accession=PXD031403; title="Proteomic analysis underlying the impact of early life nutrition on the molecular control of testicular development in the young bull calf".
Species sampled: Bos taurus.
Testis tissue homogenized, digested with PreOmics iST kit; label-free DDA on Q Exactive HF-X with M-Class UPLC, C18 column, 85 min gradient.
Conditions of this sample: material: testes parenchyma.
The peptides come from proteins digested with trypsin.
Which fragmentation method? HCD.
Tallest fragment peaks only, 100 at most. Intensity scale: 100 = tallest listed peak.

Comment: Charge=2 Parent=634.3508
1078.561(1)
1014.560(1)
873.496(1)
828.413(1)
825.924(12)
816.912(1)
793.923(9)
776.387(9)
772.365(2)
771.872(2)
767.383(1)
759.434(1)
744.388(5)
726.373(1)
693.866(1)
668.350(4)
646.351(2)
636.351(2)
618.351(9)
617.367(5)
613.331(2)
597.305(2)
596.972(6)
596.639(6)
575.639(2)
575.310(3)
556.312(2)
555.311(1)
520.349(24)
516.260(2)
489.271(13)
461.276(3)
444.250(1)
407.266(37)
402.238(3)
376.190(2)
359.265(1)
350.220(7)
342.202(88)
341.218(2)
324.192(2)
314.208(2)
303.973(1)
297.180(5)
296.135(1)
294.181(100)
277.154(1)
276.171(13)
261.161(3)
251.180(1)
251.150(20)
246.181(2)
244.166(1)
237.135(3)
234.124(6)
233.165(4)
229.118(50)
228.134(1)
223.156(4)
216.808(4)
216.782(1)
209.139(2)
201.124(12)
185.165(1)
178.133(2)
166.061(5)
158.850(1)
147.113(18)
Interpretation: ASHVEELELLK (prob. 50%)
Precursor neutral mass: 1266.687 Da
What each peak is: 147.113 (y1), 873.496 (y7), 555.311 (y9++), 296.135 (b3)